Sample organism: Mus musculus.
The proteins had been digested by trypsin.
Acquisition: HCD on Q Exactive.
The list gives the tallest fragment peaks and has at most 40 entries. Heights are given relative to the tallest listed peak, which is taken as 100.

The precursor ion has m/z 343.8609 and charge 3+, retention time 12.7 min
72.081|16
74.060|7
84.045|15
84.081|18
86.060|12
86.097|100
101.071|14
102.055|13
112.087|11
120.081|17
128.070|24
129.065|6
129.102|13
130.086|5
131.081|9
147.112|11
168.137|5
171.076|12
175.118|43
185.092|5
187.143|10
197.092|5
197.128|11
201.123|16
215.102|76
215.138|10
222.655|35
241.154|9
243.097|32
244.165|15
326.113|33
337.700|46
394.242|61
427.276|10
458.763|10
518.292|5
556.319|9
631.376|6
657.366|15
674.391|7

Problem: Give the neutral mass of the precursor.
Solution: The value is 1028.561 Da, the product of (m/z − 1.00728) and 3.

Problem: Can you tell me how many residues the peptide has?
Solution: The peptide has 8 residues.

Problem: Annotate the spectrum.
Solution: 74.060 -> imm(T) | 84.045 -> imm(E-H2O) | 86.060 -> a1 | 86.097 -> imm(L/I) | 102.055 -> imm(E) | 112.087 -> imm(R-NH3) | 175.118 -> y1 | 187.143 -> internal IT-CO | 197.128 -> internal IT-H2O | 215.102 -> a2 | 215.138 -> internal IT | 222.655 -> y3++ | 243.097 -> b2 | 337.700 -> y5++ | 394.242 -> y6++ | 427.276 -> y3-NH3 | 458.763 -> y7++ | 556.319 -> y4-NH3 | 657.366 -> y5-NH3 | 674.391 -> y5

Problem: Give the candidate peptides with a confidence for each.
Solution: {"[Delta:H(2)C(2)]-SEITELRR": "strong"}

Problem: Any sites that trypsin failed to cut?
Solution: The peptide has 1, after R7.

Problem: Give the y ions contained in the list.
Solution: y1, y3, y5, y6 and y7.

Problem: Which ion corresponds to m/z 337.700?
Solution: m/z 337.700 is y5++: the last 5 residues (TELRR), charge 2+.

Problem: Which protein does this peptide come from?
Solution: Keratin, type I cytoskeletal 10 (Krt10, P02535), residues 361 to 368; the same sequence is also encoded elsewhere (other genes: 1).